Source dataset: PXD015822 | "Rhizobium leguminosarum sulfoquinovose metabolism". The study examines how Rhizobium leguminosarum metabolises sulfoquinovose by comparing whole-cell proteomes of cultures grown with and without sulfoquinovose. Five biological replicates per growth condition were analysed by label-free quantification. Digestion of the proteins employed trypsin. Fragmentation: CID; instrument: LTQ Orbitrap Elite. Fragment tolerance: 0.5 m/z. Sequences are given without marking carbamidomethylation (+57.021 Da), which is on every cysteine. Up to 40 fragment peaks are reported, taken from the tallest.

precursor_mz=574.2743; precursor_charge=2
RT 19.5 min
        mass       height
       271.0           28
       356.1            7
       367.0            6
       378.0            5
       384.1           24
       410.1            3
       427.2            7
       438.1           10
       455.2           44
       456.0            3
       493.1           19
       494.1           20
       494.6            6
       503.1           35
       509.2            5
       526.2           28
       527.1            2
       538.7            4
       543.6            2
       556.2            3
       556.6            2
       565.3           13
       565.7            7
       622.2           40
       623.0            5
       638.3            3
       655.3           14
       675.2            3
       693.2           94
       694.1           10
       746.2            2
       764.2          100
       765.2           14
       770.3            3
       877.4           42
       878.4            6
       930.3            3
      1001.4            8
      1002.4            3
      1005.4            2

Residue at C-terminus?
K = lysine.

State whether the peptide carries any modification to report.
No, nothing to report.

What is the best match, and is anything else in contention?
1) AAQIAAEDCAK	high, 99%

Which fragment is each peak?
271.0	b3
356.1	a4
367.0	b4-NH3
378.0	y3
384.1	b4
427.2	a5
438.1	b5-NH3
455.2	b5
456.0	b5 iso1
493.1	y4
494.1	y9-H2O 2+
503.1	y9 2+
509.2	b6-NH3
526.2	b6
527.1	b6 iso1
538.7	y10 2+
565.3	precursor-H2O 2+
622.2	y5
623.0	y5 iso1
638.3	b7-NH3
655.3	b7
675.2	y6-H2O
693.2	y6
694.1	y6 iso1
746.2	y7-H2O
764.2	y7
765.2	y7 iso1
770.3	b8
877.4	y8
878.4	y8 iso1
930.3	b9
1001.4	b10
1002.4	b10 iso1
1005.4	y9

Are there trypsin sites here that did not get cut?
None were missed.

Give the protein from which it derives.
Small ribosomal subunit protein uS11 (rpsK, B5ZZ56, Rhizobium leguminosarum), residues 62 to 72.

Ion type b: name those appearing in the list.
b3, b4, b5, b6, b7, b8, b9 and b10.

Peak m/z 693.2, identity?
m/z 693.2 is labelled y6, which refers to the last 6 residues (AEDCAK), charge 1+.